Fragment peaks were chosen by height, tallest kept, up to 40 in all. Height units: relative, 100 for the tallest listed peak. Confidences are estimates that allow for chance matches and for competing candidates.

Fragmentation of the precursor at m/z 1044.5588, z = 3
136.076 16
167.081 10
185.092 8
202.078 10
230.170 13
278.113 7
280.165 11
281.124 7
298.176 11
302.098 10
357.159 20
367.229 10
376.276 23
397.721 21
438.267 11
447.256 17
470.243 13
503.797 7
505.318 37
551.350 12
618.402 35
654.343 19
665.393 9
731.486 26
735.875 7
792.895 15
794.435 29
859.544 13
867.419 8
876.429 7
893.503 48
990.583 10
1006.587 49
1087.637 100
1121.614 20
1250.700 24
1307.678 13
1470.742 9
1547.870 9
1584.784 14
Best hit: [TMT6plex]-HALNEVLN[Deamidated]GEYNPSLYPMQLIEK[TMT6plex] - 0.99
Modifications: a TMT 6/10/11-plex tag on the N-terminus, deamidation on N8 and a TMT 6/10/11-plex tag on K23
Theoretical neutral mass: 3130.6415 Da
Explained intensity: 97%
Backbone bonds with an ion: 19 of 22
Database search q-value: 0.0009
Measured neutral mass: 3130.655 Da
Matched peaks: 376.276 (y1); 505.318 (y2); 618.402 (y3); 731.486 (y4); 859.544 (y5); 990.583 (y6); 1087.637 (y7); 1250.700 (y8); 1547.870 (y11); 367.229 (b1); 438.267 (b2); 551.350 (b3); 665.393 (b4); 794.435 (b5); 397.721 (b5++); 893.503 (b6); 447.256 (b6++); 1006.587 (b7); 503.797 (b7++); 1121.614 (b8); 1307.678 (b10); 654.343 (b10++); 1470.742 (b11); 735.875 (b11++); 1584.784 (b12); 792.895 (b12++); 876.429 (b14-NH3++); 167.081 (internal-PS-H2O); 185.092 (internal-PS); 278.113 (internal-YN); 280.165 (internal-PSL-H2O); 298.176 (internal-PSL); 302.098 (internal-N[Deamidated]GE); 357.159 (internal-PMQ); 470.243 (internal-PMQL); 136.076 (immonium Y); 230.170 (cleaved tag)

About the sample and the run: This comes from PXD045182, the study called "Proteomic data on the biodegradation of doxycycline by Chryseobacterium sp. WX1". Species: Chryseobacterium sp. P567. Sample conditions: strain: WX1; material: cells; time: 24 h; medium: doxycycline degradation medium. The digest was prepared with trypsin. MS/MS on Orbitrap Exploris 480, fragmentation by HCD.